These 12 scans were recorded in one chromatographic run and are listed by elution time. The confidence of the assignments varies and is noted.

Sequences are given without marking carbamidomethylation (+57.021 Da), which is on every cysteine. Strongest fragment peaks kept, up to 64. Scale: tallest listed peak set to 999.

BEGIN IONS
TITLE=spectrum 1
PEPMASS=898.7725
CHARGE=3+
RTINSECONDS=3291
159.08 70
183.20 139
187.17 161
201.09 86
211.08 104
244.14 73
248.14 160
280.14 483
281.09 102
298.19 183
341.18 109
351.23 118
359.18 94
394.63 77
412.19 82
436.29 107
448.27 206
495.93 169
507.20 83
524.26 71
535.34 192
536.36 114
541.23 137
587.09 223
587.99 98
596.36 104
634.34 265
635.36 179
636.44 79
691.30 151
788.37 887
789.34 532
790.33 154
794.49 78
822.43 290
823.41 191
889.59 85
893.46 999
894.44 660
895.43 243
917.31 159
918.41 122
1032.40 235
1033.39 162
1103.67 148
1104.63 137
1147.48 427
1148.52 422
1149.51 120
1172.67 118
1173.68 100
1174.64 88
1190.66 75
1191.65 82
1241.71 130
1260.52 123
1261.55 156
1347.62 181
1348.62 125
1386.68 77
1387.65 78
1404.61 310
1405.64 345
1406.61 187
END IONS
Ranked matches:
1. LGQ(+0.98)HVVGMAPLSVGSLDDEPGGEAETK, outside chance, 35%
2. LGQHVVGMAPLSVGSLDDEPGGEAETK isolated at M+1, outside chance, 30%
Fragment annotation under the best match: y8 at 788.37; y8 M+1 at 789.34; y11 at 1147.48; y14 at 1404.61; y6 at 634.34; y10 at 1032.40; y4 at 448.27; y13 at 1347.62; y10 M+1 at 1033.39; y2 at 248.14; y9 at 917.31; y7 at 691.30; y13 M+1 at 1348.62; y12 at 1260.52; b12++ at 596.36; y3-H2O at 359.18; b18++ at 889.59; b8++ at 412.19; b12 at 1191.65; y14-NH3 at 1387.65; y14-H2O at 1386.68; y8++ at 394.63

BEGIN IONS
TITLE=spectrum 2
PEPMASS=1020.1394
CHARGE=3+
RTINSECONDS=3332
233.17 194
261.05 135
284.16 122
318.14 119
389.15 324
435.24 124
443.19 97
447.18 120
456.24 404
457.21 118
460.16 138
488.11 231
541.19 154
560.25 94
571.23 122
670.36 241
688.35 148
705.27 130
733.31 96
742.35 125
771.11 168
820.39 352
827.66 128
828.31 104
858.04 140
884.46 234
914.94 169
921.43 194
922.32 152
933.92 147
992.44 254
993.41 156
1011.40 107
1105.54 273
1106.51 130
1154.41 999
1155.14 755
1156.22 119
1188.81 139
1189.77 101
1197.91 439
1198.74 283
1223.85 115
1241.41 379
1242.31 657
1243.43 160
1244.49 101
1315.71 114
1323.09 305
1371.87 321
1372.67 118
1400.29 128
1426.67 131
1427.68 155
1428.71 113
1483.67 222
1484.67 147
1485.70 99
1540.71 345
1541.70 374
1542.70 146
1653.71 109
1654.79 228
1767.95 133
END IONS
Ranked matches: unknown

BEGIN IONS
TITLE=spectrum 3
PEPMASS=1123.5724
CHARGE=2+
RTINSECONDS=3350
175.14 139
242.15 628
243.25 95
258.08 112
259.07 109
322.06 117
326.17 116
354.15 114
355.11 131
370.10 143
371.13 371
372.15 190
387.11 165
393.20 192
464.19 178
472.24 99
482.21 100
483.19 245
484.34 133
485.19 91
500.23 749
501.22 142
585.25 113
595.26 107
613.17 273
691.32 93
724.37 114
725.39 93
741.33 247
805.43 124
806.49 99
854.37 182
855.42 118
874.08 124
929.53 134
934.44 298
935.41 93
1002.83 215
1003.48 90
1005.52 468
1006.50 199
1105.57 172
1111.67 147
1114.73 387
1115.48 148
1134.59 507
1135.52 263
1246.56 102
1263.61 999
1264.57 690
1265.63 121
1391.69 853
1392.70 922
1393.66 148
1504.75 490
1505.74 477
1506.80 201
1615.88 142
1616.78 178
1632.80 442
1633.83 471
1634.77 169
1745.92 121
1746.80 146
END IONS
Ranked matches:
1. LQEEIQLKEEAENNLAAFR isolated at M+1, uncertain, 40%
2. LQEEIQLKEEAEN(+0.98)NLAAFR, outside chance, 25%
Fragment annotation under the best match: y11 at 1263.61; y12 M+1 at 1392.70; y12 at 1391.69; b4 at 500.23; y11 M+1 at 1264.57; b2 at 242.15; y10 at 1134.59; y13 at 1504.75; y13 M+1 at 1505.74; y14 M+1 at 1633.83; y9 at 1005.52; y14 at 1632.80; b3 at 371.13; y8 at 934.44; b5 at 613.17; y10 M+1 at 1135.52; b6 at 741.33; b4-NH3 at 483.19; y9 M+1 at 1006.50; y3 at 393.20; b7 at 854.37; y4 at 464.19; b9 at 1111.67; y15 M+1 at 1746.80; b4 M+1 at 501.22; y1 at 175.14; y7 at 805.43; y15 at 1745.92; b7 M+1 at 855.42; y2 at 322.06; b3-NH3 at 354.15; b6-NH3 at 724.37; a5 at 585.25; b5-H2O at 595.26; y11-NH3 at 1246.56; b4-H2O at 482.21; a4 at 472.24; y6 at 691.32; y8 M+1 at 935.41

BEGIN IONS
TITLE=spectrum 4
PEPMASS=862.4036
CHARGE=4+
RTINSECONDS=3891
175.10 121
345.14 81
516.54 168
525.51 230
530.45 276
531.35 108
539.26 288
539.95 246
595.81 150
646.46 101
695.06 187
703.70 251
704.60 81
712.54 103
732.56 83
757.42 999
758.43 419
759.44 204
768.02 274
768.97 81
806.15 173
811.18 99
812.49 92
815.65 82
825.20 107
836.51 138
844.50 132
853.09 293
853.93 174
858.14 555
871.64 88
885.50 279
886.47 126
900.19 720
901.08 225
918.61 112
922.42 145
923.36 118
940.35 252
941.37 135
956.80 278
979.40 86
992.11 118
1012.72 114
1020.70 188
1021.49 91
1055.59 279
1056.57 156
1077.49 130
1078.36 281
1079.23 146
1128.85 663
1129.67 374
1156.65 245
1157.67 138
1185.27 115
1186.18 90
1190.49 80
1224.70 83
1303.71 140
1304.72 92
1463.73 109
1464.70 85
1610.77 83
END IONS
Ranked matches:
1. EGSTHNWQHITDQ(+0.98)IGMFCFTGLKPEQVER, uncertain, 45%
2. EGSTHNWQHITDQIGMFCFTGLKPEQVER isolated at M+1, uncertain, 40%
Protein: Aspartate aminotransferase, mitochondrial (GOT2, P00505)
Fragment annotation under the best match: y6 at 757.42; y15++ at 900.19; y19++ at 1128.85; precursor-H2O++++ at 858.14; y6 M+1 at 758.43; b9++ at 539.26; y7 at 885.50; y9 at 1055.59; y16++ at 956.80; b8 at 940.35; y10 at 1156.65; y13++ at 806.15; y9 M+1 at 1056.57; b10++ at 595.81; b8-H2O at 922.42; y11 at 1303.71; y10 M+1 at 1157.67; y21+++ at 836.51; b8 M+1 at 941.37; b15-H2O++ at 844.50; b9 at 1077.49; y7 M+1 at 886.47; y1 at 175.10; y12 at 1463.73; b14++ at 825.20; b11++ at 646.46; b7 at 812.49; y11 M+1 at 1304.72; y14++ at 871.64; y24+++ at 979.40; y12 M+1 at 1464.70; y12++ at 732.56; y13 at 1610.77; b10 at 1190.49

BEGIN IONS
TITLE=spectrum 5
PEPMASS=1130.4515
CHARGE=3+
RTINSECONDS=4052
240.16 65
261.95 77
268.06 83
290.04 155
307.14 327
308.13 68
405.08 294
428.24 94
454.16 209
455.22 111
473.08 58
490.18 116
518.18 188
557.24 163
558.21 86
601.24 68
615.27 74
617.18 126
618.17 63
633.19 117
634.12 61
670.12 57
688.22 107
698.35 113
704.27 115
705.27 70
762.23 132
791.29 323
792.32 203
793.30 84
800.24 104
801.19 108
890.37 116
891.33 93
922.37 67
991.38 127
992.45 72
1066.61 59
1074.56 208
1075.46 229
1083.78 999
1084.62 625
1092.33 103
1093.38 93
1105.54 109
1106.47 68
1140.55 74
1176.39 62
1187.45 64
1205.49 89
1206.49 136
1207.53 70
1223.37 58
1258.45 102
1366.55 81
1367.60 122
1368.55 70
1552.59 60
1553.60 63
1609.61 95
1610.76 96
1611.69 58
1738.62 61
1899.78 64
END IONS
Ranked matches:
1. CEDIDECSTIPGICEGGECTN(+0.98)TVSSYFCK, favoured, 65%
2. CEDIDECSTIPGICEGGECTNTVSSYFCK isolated at M+1, outside chance, 15%
Fragment annotation under the best match: y19++ at 1083.78; y2 at 307.14; y6 at 791.29; b3 at 405.08; y3 at 454.16; y6 M+1 at 792.32; b4 at 518.18; b2 at 290.04; b6 at 762.23; y8 at 991.38; y4 at 617.18; y11 at 1367.60; b5 at 633.19; a4 at 490.18; y7 at 890.37; y5 at 704.27; b9-H2O or b19++ at 1092.33; b10-H2O at 1205.49; a2 at 261.95; b5-H2O at 615.27; y20++ at 1140.55; y8 M+1 at 992.45; y11 M+1 at 1368.55; b7 at 922.37; y16 at 1899.78; y13 at 1553.60; y4 M+1 at 618.17; b5 M+1 at 634.12; b10 at 1223.37

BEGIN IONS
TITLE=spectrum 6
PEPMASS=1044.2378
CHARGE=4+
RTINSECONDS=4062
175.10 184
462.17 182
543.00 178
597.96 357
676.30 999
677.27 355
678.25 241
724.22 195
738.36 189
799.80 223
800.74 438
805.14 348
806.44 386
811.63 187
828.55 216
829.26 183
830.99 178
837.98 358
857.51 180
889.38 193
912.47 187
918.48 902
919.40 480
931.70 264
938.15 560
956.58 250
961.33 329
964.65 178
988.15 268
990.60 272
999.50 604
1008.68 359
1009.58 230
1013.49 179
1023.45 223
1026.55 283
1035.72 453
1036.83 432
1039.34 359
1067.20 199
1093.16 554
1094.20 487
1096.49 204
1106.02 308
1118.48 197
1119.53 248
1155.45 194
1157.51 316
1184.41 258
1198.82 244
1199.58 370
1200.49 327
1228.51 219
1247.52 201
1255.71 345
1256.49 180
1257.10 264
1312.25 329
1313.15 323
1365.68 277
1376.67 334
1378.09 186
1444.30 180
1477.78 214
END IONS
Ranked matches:
1. KTQQFFDEAELHHQQMADPDLLEESSSLLEPSEMGR isolated at M+1, probable, 85%
Formula: C178H274N48O64S2
Protein: Isoform 3 of V-type proton ATPase 116 kDa subunit a 1 (ATP6V0A1, Q93050-3)
Fragment annotation: y6 at 676.30; y8 at 918.48; b18++ at 1093.16; y8 M+1 at 919.40; b17++ at 1035.72; b13++ at 806.44; y6 M+1 at 677.27; y7 at 805.14; b21++ at 1255.71; b23++ at 1376.67; b24+++ at 961.33; b22++ at 1312.25; b20+++ at 799.80; y10 at 1118.48; y1 at 175.10

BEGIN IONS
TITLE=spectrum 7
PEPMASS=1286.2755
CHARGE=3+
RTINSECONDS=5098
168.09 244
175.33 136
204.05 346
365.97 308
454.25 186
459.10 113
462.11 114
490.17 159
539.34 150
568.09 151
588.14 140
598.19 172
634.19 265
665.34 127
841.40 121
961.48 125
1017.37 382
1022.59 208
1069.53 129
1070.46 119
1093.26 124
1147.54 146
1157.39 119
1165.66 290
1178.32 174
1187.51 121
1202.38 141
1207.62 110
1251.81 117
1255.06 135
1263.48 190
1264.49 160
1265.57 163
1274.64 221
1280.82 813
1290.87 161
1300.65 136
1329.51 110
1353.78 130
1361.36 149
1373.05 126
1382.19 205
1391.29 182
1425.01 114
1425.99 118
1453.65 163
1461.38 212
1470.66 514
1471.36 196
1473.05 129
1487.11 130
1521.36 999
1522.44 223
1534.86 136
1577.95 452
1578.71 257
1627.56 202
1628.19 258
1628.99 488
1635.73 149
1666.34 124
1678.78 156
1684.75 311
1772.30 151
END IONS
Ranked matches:
1. QEGSSLTLTCEAESSQDLEFQ(+0.98)WLREETGQVLER, outside chance, 35%
2. QEGSSLTLTCEAESSQ(+0.98)DLEFQWLREETGQVLER, outside chance, 15%
3. QEGSSLTLTCEAESSQDLEFQWLREETGQ(+0.98)VLER, outside chance, 5%
Fragment annotation under the best match: y25++ at 1521.36; y24++ at 1470.66; y26++ at 1577.95; y16++ at 1017.37; y28++ at 1684.75; y27++ at 1628.19; y21++ at 1290.87; y30++ at 1772.30; y1 at 175.33; y11++ at 665.34; y11 at 1329.51

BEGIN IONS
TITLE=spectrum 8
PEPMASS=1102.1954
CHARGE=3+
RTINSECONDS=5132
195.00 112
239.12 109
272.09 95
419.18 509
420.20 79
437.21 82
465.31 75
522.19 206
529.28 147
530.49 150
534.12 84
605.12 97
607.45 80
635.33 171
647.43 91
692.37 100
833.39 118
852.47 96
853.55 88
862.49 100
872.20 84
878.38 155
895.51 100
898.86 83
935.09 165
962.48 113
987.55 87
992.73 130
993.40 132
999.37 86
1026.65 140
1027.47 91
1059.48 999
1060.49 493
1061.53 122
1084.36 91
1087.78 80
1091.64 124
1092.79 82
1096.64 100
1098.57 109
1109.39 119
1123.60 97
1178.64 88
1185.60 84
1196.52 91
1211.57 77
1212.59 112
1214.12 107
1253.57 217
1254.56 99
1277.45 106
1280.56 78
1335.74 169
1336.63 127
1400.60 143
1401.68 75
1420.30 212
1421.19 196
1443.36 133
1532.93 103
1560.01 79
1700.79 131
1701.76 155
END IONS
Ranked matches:
1. LITHGLGGEGYLNFMGN(+0.98)EFGHPEWLDFPR, outside chance, 35%
2. LITHGLGGEGYLN(+0.98)FMGNEFGHPEWLDFPR, outside chance, 30%
3. LITHGLGGEGYLNFMGNEFGHPEWLDFPR isolated at M+1, outside chance, 15%
Fragment annotation under the best match: y8 at 1059.48; y3 at 419.18; y8 M+1 at 1060.49; y10 at 1253.57; b5 at 522.19; b6 at 635.33; y23++ at 1335.74; y14 at 1701.76; b9 at 878.38; y8++ at 530.49; y11 at 1400.60; b19++ at 1026.65; y26+++ at 993.40; y6 at 833.39; y7 at 962.48; b11 at 1098.57; y20++ at 1214.12; b7 at 692.37; y10 M+1 at 1254.56; b21++ at 1123.60; y2 at 272.09; y5 at 647.43; y9 at 1196.52; y4 at 534.12; y19++ at 1185.60; a4 at 437.21; y3 M+1 at 420.20; b12 at 1211.57; y11 M+1 at 1401.68; b4 at 465.31

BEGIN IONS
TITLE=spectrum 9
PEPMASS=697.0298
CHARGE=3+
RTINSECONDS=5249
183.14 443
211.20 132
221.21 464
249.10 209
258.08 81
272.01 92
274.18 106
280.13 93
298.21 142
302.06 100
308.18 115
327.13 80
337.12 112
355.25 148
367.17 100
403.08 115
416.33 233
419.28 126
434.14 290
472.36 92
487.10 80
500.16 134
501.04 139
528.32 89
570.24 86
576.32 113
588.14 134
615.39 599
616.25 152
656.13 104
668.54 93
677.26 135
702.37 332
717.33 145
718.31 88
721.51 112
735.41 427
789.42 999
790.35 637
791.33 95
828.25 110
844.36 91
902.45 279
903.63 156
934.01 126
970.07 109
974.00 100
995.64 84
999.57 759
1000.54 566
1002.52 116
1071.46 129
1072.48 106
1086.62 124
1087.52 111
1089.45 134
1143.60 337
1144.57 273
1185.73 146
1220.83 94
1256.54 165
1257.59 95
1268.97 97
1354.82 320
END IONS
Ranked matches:
1. TFGGAPGFPLGSPLSSPVFPR isolated at M+1, favoured, 70%
Fragment annotation: y7 at 789.42; y9 at 999.57; y7 M+1 at 790.35; y5 at 615.39; y9 M+1 at 1000.54; a2 at 221.21; b8 at 735.41; y11 at 1143.60; y6 at 702.37; b5 at 434.14; y8 at 902.45; y11 M+1 at 1144.57; b2 at 249.10; y12 at 1256.54; y8 M+1 at 903.63; y5 M+1 at 616.25; b8-H2O at 717.33; y13++ at 677.26; b7 at 588.14; b12 at 1089.45; y3 at 419.28; y10 at 1086.62; b11 at 1002.52; y5++ at 308.18; y16++ at 828.25; y12 M+1 at 1257.59; y13-H2O++ at 668.54; y2 at 272.01; b8-H2O M+1 at 718.31; b7-H2O at 570.24

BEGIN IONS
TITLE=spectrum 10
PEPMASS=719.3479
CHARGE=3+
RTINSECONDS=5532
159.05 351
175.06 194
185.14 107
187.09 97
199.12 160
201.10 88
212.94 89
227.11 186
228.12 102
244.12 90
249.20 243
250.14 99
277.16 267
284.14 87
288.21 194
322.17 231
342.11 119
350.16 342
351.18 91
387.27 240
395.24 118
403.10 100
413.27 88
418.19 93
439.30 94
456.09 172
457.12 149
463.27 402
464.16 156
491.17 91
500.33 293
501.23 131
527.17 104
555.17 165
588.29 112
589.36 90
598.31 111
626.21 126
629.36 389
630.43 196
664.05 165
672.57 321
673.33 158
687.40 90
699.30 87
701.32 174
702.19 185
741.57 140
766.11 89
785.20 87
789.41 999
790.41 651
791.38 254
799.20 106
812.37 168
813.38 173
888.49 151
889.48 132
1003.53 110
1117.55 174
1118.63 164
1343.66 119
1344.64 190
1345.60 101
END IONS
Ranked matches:
1. IYWYWPEDN(+0.98)VCELVIR, uncertain, 55%
2. IYWYWPEDNVCELVIR isolated at M+1, outside chance, 35%
Protein: Titin (TTN, Q8WZ42)
Fragment annotation under the best match: y6 at 789.41; y6 M+1 at 790.41; b3 at 463.27; y5 at 629.36; immonium W at 159.05; y11++ at 672.57; y4 at 500.33; b2 at 277.16; a2 at 249.20; y3 at 387.27; y5 M+1 at 630.43; y2 at 288.21; y1 at 175.06; y11 at 1344.64; b5 at 812.37; b3 M+1 at 464.16; y7 at 888.49; y4 M+1 at 501.23; y6++ at 395.24; a4 at 598.31; y8 at 1003.53; y11 M+1 at 1345.60; y12++ at 766.11

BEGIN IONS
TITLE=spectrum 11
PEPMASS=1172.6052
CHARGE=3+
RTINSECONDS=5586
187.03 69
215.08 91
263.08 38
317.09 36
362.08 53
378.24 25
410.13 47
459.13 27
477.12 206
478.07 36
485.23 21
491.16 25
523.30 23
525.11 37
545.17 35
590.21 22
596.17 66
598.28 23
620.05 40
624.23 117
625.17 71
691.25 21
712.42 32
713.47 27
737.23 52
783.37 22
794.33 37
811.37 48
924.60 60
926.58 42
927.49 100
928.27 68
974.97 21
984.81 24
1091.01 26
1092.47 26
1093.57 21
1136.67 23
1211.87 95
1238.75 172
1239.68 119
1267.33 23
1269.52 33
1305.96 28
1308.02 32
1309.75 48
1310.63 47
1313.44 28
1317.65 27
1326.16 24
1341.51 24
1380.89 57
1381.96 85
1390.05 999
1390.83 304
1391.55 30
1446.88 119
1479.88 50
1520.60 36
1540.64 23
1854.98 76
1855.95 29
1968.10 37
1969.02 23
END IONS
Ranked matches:
1. DVFDFIPGSDQLNVISCQGLAPSQGRPGLSLVK isolated at M+1, uncertain, 45%
2. DVFDFIPGSDQ(+0.98)LNVISCQGLAPSQGRPGLSLVK, outside chance, 30%
3. DVFDFIPGSDQLNVISCQ(+0.98)GLAPSQGRPGLSLVK, outside chance, 5%
4. DVFDFIPGSDQLN(+0.98)VISCQGLAPSQGRPGLSLVK, outside chance, 5%
Protein: Collagen alpha-1(VI) chain (COL6A1, P12109)
Fragment annotation under the best match: y27++ at 1390.05; b4 at 477.12; y12 at 1238.75; y12 M+1 at 1239.68; b5 at 624.23; y23++ at 1211.87; b2 at 215.08; y18 at 1854.98; a2 at 187.03; y27-H2O++ at 1380.89; b3 at 362.08; b6 at 737.23; y15 at 1479.88; y13 at 1309.75; y13 M+1 at 1310.63; y9 at 926.58; y12++ at 620.05; y19 at 1968.10; b4 M+1 at 478.07; y18 M+1 at 1855.95; b4-H2O at 459.13; b12-NH3 at 1317.65; y21++ at 1091.01; y19++ at 984.81; y19 M+1 at 1969.02; y6-H2O at 598.28

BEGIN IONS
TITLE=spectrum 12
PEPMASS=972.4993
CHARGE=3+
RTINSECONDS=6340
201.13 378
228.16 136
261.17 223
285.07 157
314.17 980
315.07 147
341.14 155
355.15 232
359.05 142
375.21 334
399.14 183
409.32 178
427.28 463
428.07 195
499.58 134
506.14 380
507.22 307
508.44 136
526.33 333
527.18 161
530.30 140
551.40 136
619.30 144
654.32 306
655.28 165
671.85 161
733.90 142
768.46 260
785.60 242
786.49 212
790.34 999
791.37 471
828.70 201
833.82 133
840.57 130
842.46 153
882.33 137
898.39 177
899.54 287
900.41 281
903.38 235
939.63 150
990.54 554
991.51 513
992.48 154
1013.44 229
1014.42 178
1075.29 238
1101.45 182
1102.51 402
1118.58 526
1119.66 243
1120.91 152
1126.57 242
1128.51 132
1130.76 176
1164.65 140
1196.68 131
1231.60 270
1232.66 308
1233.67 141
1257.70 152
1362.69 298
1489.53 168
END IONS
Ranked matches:
1. SLLIVQMGPQEENLMIQSIGNIMNNK isolated at M+1, favoured, 80%
2. SLLIVQMGPQEEN(+0.98)LMIQSIGNIMNNK, outside chance, 5%
Protein: Ryanodine receptor 1 (RYR1, P21817)
Fragment annotation under the best match: y7 at 790.34; b3 at 314.17; y9 at 990.54; y10 at 1118.58; y7 M+1 at 791.37; b4 at 427.28; y4 at 506.14; b2 at 201.13; y3 at 375.21; b5 at 526.33; b6 at 654.32; y12 at 1362.69; y11 at 1231.60; b7-NH3 at 768.46; y10 M+1 at 1119.66; y8 at 903.38; y2 at 261.17; b4-H2O at 409.32; b6 M+1 at 655.28; b8 or b15++ at 842.46; b9 at 939.63; y5 at 619.30; b11 at 1196.68

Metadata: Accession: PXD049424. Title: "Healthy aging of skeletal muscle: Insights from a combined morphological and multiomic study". The material is from Homo sapiens. The sample: material: skeletal muscle biopsy; clinical group: healthy (no neuromuscular disorder); extract: whole tissue protein lysate, tryptic digest. The peptides result from digestion with trypsin. MS/MS on Orbitrap Fusion Lumos, fragmentation by HCD. Expect fragment mass errors of up to 0.5 m/z.